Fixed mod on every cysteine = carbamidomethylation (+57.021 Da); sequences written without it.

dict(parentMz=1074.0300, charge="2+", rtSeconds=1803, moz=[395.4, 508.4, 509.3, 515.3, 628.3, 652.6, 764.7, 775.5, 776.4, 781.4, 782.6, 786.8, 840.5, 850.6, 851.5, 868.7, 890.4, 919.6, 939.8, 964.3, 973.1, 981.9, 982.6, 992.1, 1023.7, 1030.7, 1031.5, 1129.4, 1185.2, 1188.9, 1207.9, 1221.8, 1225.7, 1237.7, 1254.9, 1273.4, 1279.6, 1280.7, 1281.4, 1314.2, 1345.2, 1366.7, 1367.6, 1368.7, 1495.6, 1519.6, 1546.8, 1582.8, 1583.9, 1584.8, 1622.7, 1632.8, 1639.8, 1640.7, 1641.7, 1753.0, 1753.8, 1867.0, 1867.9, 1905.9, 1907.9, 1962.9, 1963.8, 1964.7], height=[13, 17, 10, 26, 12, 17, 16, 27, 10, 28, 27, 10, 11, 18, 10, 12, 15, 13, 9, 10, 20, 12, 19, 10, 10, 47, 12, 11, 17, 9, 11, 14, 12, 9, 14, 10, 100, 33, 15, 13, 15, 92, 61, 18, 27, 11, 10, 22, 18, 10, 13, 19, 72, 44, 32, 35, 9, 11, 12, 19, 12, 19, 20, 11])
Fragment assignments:
y11	1279.6
y12	1366.7
y15	1639.8
y12+i	1367.6
y19^2	1030.7
y15+i	1640.7
y16	1753.0
y11+i	1280.7
b8	781.4
y7	775.5
y13	1495.6
y5	515.3
y14	1582.8
y18+i	1963.8
y18-H2O^2	973.1
y18	1962.9
b15	1632.8
b18	1905.9
y14+i	1583.9
b9-H2O	850.6
b5	508.4
y8	890.4
y15-NH3	1622.7
b4	395.4
y6	628.3
y18^2	981.9
b14	1519.6
a9	840.5
y7+i	776.4
b9-H2O+i	851.5
y16+i	1753.8
Peptide call: SPPLLGSESPYEDFLSADSK[+8.0142]
Confidence in the match: high
PTMs: a heavy SILAC label on K20 | Mass error: +12.0 ppm | Intensity explained: 67% | Backbone bonds with an ion: 13 of 19 | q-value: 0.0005 | Protein's organism: Mus musculus | Measured neutral mass: 2146.045 Da | Residues whose order the peaks leave open: P3-L4, P10-E12, S16-D18, S19-K20

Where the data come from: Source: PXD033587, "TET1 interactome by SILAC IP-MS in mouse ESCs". The sample material stems from Mus musculus. Sample conditions: material: embryonic stem cells; silac mix: empty vector IP (light) vs Tet1 FLAG IP (heavy). Digested with trypsin. The instrument in this experiment was LTQ Orbitrap Velos; ions were fragmented by CID. Fragment masses are of low resolution, good to about 0.5 m/z.